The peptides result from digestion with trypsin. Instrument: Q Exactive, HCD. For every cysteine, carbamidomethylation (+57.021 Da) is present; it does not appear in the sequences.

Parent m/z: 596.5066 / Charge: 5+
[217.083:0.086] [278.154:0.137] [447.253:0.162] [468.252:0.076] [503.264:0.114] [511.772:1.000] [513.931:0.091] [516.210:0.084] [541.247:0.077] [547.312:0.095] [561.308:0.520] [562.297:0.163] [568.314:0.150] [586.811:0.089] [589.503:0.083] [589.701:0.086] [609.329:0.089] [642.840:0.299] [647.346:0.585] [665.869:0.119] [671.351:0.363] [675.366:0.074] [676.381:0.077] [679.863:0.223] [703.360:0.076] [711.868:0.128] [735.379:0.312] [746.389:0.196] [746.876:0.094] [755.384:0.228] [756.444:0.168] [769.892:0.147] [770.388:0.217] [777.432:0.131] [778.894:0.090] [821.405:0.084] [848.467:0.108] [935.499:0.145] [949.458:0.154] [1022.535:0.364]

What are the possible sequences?
QRTGLSIHEVYGQSETGISSATLREMK
Probability correct: 99%
Close rivals: none in contention

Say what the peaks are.
b9²⁺ 511.772
y12²⁺ 647.346
b10²⁺ 561.308
b9 1022.535
b12²⁺ 671.351
b13²⁺ 735.379
b11²⁺ 642.840
y14²⁺ 755.384
b14-NH3²⁺ 770.388
b7 756.444
b8²⁺ 447.253
y10²⁺ 568.314
b14-H2O²⁺ 769.892
y8 935.499
y2 278.154
y6 777.432
y13²⁺ 711.868
b9-NH3²⁺ 503.264
y7 848.467
y14-NH3²⁺ 746.876
b14²⁺ 778.894
SE internal 217.083
y5 676.381
y8²⁺ 468.252
y13-NH3²⁺ 703.360

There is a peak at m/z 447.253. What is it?
Peak at m/z 447.253, assigned b8²⁺: the first 8 residues (QRTGLSIH), charge 2+.

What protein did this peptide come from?
Acyl-coenzyme A synthetase ACSM1, mitochondrial (Acsm1, Q91VA0), residues 353 to 379.

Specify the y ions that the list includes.
y2, y5, y6, y7, y8, y10, y12, y13 and y14.

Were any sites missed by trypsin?
Missed after R2 and R24; count 2.